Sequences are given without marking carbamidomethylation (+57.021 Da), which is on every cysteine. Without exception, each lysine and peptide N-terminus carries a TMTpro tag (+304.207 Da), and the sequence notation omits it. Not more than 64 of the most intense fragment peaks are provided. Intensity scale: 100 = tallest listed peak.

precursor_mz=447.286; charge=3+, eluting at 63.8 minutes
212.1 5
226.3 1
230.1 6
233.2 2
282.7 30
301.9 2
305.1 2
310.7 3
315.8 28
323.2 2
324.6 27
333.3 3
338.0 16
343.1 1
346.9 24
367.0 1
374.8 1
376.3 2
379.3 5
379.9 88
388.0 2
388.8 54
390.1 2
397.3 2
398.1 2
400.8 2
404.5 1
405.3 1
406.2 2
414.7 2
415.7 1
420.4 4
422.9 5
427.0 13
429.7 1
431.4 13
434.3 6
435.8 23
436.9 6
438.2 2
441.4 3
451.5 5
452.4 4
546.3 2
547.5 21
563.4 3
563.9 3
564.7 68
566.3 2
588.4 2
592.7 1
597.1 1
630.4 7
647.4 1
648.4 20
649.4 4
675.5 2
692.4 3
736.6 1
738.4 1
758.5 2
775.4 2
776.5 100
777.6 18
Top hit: ETLAGLK
Estimated confidence: 45%
Alternatives: DAAITLK, probability 10%
Different peptides fit this precursor.
Neutral mass: 1338.836 Da
Assignments (first sequence): {"776.5": "b5", "379.9": "b5-H2O++", "388.8": "b5++", "282.7": "y2++", "324.6": "b3++", "346.9": "y4++", "648.4": "b3", "777.6": "b5 iso1", "451.5": "y1", "649.4": "b3 iso1", "692.4": "y4", "406.2": "a1", "758.5": "b5-H2O"}

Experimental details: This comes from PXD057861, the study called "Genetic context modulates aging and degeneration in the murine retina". Species of origin: Mus musculus. Sample conditions: material: retina; mixed conditions: nine mouse strains at 4, 12 and 18 months, both sexes, plus pooled carrier channel. The proteins underwent trypsin digestion. Instrument and fragmentation method: Orbitrap Eclipse, CID. Fragment tolerance: 0.5 m/z.